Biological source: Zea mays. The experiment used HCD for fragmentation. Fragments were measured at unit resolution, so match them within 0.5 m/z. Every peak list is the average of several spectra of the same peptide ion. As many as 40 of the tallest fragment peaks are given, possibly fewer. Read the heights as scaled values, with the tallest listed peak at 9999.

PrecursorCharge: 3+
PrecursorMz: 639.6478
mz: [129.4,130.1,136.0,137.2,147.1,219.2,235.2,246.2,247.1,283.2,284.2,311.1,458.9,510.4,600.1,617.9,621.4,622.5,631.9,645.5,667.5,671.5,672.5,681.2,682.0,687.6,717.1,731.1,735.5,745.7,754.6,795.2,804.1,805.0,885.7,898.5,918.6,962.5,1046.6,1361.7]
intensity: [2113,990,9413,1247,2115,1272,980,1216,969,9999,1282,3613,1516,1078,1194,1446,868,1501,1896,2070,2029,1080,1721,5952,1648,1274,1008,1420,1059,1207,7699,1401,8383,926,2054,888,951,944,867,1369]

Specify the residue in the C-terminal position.
That is lysine (K).

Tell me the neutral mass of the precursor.
Take the m/z, subtract 1.00728, multiply what remains by 3, and you get 1915.922 Da.

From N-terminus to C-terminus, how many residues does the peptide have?
Its length is 15 residues.

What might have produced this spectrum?
FYVFANEQHRDTYVK
Reliability: confident

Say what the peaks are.
| m/z | ion |
|---|---|
| 283.2 | a2 |
| 136.0 | Imm-Y |
| 804.1 | y13^2+ |
| 754.6 | y12^2+ |
| 681.2 | y11^2+ |
| 311.1 | b2 |
| 147.1 | y1 |
| 645.5 | y10^2+ |
| 885.7 | y14^2+ |
| 246.2 | y2 |
| 510.4 | y4 |
| 130.1 | y1-NH3 |
| 918.6 | y7 |
| 1046.6 | y8 |

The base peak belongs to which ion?
The peak at m/z 283.2 belongs to a2, i.e. the first 2 residues (FY), charge 1+, minus CO.

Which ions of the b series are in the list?
b2.

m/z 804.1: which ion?
m/z: 804.1 | Ion: y13^2+ | Description: the last 13 residues (VFANEQHRDTYVK), charge 2+